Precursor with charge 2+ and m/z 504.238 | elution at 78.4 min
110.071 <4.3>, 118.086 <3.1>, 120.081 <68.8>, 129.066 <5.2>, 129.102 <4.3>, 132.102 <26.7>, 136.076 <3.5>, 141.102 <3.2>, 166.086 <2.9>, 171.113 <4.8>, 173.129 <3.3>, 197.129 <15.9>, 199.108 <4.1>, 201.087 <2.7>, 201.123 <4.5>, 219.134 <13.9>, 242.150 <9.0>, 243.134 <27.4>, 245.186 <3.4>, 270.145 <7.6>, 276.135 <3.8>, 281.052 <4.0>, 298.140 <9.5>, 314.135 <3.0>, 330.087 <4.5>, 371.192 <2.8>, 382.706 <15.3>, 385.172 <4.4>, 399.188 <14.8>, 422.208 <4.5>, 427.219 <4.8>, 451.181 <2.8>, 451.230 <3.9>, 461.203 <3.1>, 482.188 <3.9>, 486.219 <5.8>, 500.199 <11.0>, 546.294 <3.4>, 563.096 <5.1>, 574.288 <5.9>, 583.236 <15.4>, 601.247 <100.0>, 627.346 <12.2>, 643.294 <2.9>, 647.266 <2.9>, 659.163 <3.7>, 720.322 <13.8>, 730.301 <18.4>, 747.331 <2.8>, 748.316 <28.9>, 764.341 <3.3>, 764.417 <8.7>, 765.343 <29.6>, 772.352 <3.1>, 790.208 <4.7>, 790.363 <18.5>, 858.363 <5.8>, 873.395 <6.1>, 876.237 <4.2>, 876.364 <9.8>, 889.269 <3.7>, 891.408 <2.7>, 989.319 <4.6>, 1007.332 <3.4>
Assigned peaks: immonium F at 120.081 | y1 at 132.102 | a2 at 171.113 | b2 at 199.108 | internal-AE at 201.087 | a3 at 242.150 | y2-NH3 at 243.134 | b3 at 270.145 | internal-FQ at 276.135 | internal-PAE at 298.140 | a4 at 371.192 | internal-PAES at 385.172 | b4 at 399.188 | b5 at 486.219 | internal-PAESD at 500.199 | b6-H2O at 583.236 | b6 at 601.247 | internal-PAESDF at 647.266 | y6-H2O at 720.322 | b7-H2O at 730.301 | b7 at 748.316 | b8-H2O at 858.363
Possible sequences: {"TPAESDFQL": 0.99}
Chemical formula: C44H66N10O17 | Monoisotopic mass: 1006.4607 Da | Explained intensity: 60% | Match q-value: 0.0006 | Source protein: FERM, ARHGEF and pleckstrin domain-containing protein 1 (FARP1, Q9Y4F1) | Position in protein: 207-215 | Observed mass: 1006.461 Da | Order not shown by the fragments: T1-P2
Likely interfering peptide: FPSEITDTV (2+), giving y1 at 118.086 | y2 at 219.134 | b4 at 461.203 | b5 at 574.288 | b7 at 790.363 | b8 at 891.408

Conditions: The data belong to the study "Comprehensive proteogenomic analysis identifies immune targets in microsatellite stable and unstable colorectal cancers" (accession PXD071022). Sample: Homo sapiens. The experiment did not involve protease digestion of the sample. The instrument was Orbitrap Ascend.